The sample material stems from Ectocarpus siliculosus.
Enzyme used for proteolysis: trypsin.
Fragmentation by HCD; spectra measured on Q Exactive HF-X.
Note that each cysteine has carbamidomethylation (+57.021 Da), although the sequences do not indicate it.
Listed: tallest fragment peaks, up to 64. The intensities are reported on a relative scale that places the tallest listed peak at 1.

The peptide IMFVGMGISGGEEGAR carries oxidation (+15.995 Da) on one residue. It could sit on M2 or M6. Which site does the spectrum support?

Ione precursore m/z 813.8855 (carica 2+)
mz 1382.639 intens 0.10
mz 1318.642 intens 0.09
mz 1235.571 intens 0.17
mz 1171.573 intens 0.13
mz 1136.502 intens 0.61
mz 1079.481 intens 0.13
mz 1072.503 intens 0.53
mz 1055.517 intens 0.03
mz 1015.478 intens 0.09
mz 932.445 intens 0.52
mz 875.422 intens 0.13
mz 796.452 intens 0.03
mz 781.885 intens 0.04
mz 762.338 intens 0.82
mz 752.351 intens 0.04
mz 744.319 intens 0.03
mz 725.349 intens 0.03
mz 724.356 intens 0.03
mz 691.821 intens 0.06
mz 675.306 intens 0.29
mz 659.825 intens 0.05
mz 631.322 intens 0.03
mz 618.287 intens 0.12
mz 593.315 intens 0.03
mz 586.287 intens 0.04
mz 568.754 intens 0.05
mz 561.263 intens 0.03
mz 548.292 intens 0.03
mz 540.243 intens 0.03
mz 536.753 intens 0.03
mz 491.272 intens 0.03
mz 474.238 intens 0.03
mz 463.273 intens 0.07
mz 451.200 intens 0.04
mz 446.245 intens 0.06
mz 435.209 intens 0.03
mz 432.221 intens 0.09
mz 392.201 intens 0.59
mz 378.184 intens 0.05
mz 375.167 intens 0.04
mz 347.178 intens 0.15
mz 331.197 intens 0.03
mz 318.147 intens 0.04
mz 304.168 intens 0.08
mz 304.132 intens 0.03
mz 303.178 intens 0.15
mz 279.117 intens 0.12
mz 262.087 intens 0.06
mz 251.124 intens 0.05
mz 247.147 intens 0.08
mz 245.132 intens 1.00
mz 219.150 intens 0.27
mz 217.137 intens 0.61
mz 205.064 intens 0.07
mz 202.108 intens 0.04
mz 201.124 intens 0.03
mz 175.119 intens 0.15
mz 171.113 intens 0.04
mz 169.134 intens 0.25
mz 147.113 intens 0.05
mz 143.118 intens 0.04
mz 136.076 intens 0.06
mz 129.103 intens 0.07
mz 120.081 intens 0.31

Ion evidence (b(2) at 245.132, b(3) at 392.201 and y(12) at 1136.502) fits M6, not M2. Modified at M6: IMFVGM[Oxidation]GISGGEEGAR.

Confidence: 99%
Fragment assignments: {"175.119": "y(1)", "303.178": "y(3)", "432.221": "y(4)", "561.263": "y(5)", "618.287": "y(6)", "675.306": "y(7)", "762.338": "y(8)", "875.422": "y(9)", "932.445": "y(10)", "1079.481": "y(11)", "540.243": "y(11)++", "1136.502": "y(12)", "568.754": "y(12)++", "1235.571": "y(13)", "1382.639": "y(14)", "691.821": "y(14)++", "245.132": "b(2)", "392.201": "b(3)", "491.272": "b(4)", "548.292": "b(5)", "752.351": "b(7)", "1015.478": "y(11)-CH4SO", "1072.503": "y(12)-CH4SO", "536.753": "y(12)-CH4SO++", "1171.573": "y(13)-CH4SO", "1318.642": "y(14)-CH4SO", "659.825": "y(14)-CH4SO++", "217.137": "a(2)", "463.273": "a(4)", "724.356": "a(7)", "781.885": "precursor-CH4SO++", "143.118": "int GI-CO", "171.113": "int GI", "201.124": "int IS", "205.064": "int GM[Oxidation]", "219.150": "int FV-CO", "247.147": "int FV", "251.124": "int MF-CO", "262.087": "int GM[Oxidation]G", "279.117": "int MF", "304.132": "int VGM[Oxidation]", "304.168": "int FVG", "318.147": "int M[Oxidation]GI", "375.167": "int GM[Oxidation]GI", "378.184": "int MFV", "435.209": "int MFVG", "451.200": "int FVGM[Oxidation]", "120.081": "immonium F"}